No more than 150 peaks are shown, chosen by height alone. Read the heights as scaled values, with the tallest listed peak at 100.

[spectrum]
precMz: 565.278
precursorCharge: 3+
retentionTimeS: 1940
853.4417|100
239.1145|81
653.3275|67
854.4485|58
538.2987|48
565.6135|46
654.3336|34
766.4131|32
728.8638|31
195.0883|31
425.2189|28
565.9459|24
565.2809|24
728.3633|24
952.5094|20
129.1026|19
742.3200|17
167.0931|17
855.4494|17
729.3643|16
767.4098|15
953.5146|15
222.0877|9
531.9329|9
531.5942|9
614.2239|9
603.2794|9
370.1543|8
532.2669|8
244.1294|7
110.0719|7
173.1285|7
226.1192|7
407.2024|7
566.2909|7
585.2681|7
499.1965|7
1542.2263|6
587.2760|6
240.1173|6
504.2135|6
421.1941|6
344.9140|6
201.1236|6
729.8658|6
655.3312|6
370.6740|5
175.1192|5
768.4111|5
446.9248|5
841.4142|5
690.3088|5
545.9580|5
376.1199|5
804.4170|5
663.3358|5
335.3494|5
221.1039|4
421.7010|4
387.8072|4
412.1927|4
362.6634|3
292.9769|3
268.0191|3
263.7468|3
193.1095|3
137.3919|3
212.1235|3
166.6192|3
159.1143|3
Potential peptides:
1) THMEDKVSLDIYSR: 99%
Theoretical neutral mass: 1692.8141 Da | Intensity explained: 81% | Source protein: Fc receptor-like protein 1 (FCRL1, Q96LA6) | Residues: 401-414 | Organism: Homo sapiens | Observed mass: 1692.812 Da | Order not shown by the fragments: Y12-S13
What each peak is: y1 +R = 175.1192 | y3 +YS = 425.2189 | y4 +I = 538.2987 | y5 +D = 653.3275 | y6 +L = 766.4131 | y7 +S = 853.4417 | y8 +V = 952.5094 | y12++ = 728.3633 | y13+++ +H = 531.5942 | b2 +TH = 239.1145 | b3 +M = 370.1543 | b4 +E = 499.1965 | b5 +D = 614.2239 | b6 +K = 742.3200 | b7++ +V = 421.1941 | y3-H2O = 407.2024 | b2-H2O = 221.1039 | b7-H2O++ = 412.1927 | prec+++ = 565.2809 | internal-SL-CO = 173.1285 | internal-SL = 201.1236 | internal-DK = 244.1294 | internal-MED = 376.1199 | internal-MEDK = 504.2135 | immonium H = 110.0719 | b2 13C = 240.1173 | y13+++ 13C = 531.9329 | y13+++ 13C2 = 532.2669 | prec+++ 13C = 565.6135 | prec+++ 13C2 = 565.9459 | y5 13C = 654.3336 | y5 13C2 = 655.3312 | y12++ 13C = 728.8638 | y12++ 13C2 = 729.3643 | y12++ 13C3 = 729.8658 | y6 13C = 767.4098 | y6 13C2 = 768.4111 | y7 13C = 854.4485 | y7 13C2 = 855.4494 | y8 13C = 953.5146

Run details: The sample was prepared from Homo sapiens. Method used for fragmentation: HCD.